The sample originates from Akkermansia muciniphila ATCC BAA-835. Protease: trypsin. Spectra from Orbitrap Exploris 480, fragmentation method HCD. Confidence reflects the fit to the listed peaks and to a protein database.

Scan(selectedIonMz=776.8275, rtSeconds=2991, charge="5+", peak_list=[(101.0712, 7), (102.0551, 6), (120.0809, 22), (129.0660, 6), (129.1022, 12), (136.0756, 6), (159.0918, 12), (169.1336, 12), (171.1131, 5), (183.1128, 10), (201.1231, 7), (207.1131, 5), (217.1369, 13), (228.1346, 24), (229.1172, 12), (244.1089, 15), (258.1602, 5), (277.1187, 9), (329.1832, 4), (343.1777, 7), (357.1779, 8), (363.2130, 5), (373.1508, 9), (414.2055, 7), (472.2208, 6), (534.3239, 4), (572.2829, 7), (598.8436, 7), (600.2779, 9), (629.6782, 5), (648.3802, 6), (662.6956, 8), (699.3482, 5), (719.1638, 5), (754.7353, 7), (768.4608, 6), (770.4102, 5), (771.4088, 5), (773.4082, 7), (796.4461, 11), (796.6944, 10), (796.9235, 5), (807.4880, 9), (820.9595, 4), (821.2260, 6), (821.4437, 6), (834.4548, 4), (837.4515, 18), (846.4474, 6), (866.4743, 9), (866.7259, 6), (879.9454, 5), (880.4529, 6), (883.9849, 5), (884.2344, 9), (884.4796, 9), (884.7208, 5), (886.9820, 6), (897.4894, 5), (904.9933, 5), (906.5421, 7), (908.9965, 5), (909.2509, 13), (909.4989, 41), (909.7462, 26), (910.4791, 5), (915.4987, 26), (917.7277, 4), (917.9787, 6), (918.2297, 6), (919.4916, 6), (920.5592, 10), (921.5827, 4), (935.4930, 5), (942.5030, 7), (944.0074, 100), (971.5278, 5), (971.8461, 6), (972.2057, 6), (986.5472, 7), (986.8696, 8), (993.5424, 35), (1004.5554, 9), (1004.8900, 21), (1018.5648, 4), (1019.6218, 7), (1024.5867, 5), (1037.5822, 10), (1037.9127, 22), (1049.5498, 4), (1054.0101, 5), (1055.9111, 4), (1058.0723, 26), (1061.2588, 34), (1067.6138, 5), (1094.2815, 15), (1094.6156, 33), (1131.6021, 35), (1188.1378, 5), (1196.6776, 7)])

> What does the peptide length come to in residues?
37 amino acid residues.

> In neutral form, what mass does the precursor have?
3879.101 Da, found by subtracting 1.00728 from the m/z and multiplying the difference by 5.

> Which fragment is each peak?
y(18)^2 at 944.0074, y(19)^2 at 993.5424, y(21)^2 at 1131.6021, y(30)^3 at 1061.2588, y(31)^3 isotope at 1094.6156, y(20)^2 at 1058.0723, y(17)^2 at 915.4987, b(3) at 228.1346, y(29)^3 isotope at 1037.9127, immonium F at 120.0809, y(28)^3 isotope at 1004.8900, y(15)^2 at 837.4515, int GW at 244.1089, y(31)^3 at 1094.2815, int VE at 229.1172, immonium W at 159.0918, y(1)-18 at 129.1022, y(29)^3 at 1037.5822, int VT-18 at 183.1128, y(28)^3 at 1004.5554, int EGW at 373.1508, b(6) at 600.2779, int FE at 277.1187, b(4) at 357.1779, y(19)^3 at 662.6956, a(6) at 572.2829, b(5) at 414.2055, precursor-17^5 at 773.4082, y(21)^3 at 754.7353, int VT at 201.1231, int GWV at 343.1777, a(2) at 101.0712, immonium E at 102.0551, int VEGW at 472.2208, b(2) at 129.0660, y(16)^2 at 886.9820, y(26)^3 at 919.4916, y(22)^2 at 1188.1378, b(7) at 699.3482, y(18)^3 at 629.6782, int AV at 171.1131, y(18)-17^2 at 935.4930, y(27)^3 at 971.5278, y(20)-17^2 at 1049.5498, a(4) at 329.1832

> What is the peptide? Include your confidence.
GAVEGWVAVVRPGNILFEVGGVTESQAREALRLASNK, probability 99%

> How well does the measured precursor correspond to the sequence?
+6.6 ppm, based on a calculated m/z of 776.8224.